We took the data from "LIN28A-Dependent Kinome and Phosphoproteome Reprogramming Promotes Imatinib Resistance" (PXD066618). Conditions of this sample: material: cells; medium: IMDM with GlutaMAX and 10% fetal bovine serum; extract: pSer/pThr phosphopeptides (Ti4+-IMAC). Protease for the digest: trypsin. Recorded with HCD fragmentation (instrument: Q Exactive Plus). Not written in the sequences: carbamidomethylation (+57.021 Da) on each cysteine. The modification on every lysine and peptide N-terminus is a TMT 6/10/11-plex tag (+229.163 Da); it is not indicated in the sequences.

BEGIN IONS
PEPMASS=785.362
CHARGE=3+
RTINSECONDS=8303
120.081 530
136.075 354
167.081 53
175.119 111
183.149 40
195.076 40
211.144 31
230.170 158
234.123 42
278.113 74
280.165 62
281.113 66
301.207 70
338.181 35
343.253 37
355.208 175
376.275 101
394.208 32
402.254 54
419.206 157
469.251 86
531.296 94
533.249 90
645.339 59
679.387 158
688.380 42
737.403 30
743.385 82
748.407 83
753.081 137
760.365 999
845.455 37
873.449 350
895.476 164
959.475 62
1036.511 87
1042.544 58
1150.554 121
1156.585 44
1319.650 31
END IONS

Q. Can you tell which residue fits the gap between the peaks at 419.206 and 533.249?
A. Observed difference: 114.043. Matching residue: asparagine (N). Residue mass: 114.043.

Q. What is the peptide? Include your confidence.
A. ATENDIYNFFS[Phospho]PLNPM[Oxidation]R
Reliability: 99%

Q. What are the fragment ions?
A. 120.081 (imm(F)); 136.075 (imm(Y)); 175.119 (y(1)); 183.149 (int(PL-CO)); 211.144 (int(PL)); 230.170 (tag ion); 278.113 (int(YN)); 301.207 (b(1)); 355.208 (y(3)-CH4SO); 402.254 (b(2)); 419.206 (y(3)); 469.251 (y(4)-CH4SO); 531.296 (b(3)); 533.249 (y(4)); 645.339 (b(4)); 679.387 (y(6)-CH4SO); 743.385 (y(6)); 760.365 (b(5)); 845.455 (a(6)); 873.449 (b(6)); 959.475 (y(8)-H3PO4); 1036.511 (b(7)); 1150.554 (b(8))

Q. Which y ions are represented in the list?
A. y1, y3, y4 and y6.

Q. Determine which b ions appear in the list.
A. b1, b2, b3, b4, b5, b6, b7 and b8.

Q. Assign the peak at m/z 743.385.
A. It is y(6) at m/z 743.385: the last 6 residues (PLNPMR), charge 1+.